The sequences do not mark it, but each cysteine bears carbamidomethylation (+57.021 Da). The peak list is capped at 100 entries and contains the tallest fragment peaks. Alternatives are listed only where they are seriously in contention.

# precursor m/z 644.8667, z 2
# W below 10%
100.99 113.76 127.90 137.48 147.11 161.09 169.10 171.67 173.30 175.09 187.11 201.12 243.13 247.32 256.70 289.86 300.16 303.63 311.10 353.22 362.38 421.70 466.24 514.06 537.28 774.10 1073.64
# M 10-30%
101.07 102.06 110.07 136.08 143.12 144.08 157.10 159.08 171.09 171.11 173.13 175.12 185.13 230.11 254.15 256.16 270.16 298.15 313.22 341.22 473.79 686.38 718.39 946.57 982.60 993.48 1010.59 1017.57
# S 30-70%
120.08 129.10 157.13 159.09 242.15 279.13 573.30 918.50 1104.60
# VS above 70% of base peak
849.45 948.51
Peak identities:
| m/z | ion |
|---|---|
| 175.12 | y(1) +R |
| 573.30 | y(5) |
| 686.38 | y(6) +L |
| 849.45 | y(7) +Y |
| 948.51 | y(8) +V |
| 1104.60 | y(10) +GV |
| 185.13 | b(2) +AI |
| 242.15 | b(3) +G |
| 341.22 | b(4) +V |
| 157.13 | a(2) |
| 313.22 | a(4) |
| 129.10 | int GV-CO |
| 143.12 | int IG-CO |
| 157.10 | int GV |
| 169.10 | int PA |
| 171.11 | int IG |
| 256.16 | int GVV |
| 102.06 | imm E |
| 136.08 | imm Y |
Candidate: AIGVVYLPATER [99%]
Chemical formula: C59H97N15O17
Monoisotopic mass: 1287.7187 Da
Error: +0.1 ppm
Cleavages seen: 7 of 11
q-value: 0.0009
Source protein: Uncharacterized protein Rv2030c (Rv2030c, P9WLM1)
Location: 623-634
Protein's organism: Mycobacterium tuberculosis

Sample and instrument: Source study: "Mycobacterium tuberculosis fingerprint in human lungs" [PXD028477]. Organisms in this study: Homo sapiens and Mycobacterium tuberculosis H37Rv. The proteins were cleaved with trypsin. Recorded on Q Exactive HF-X.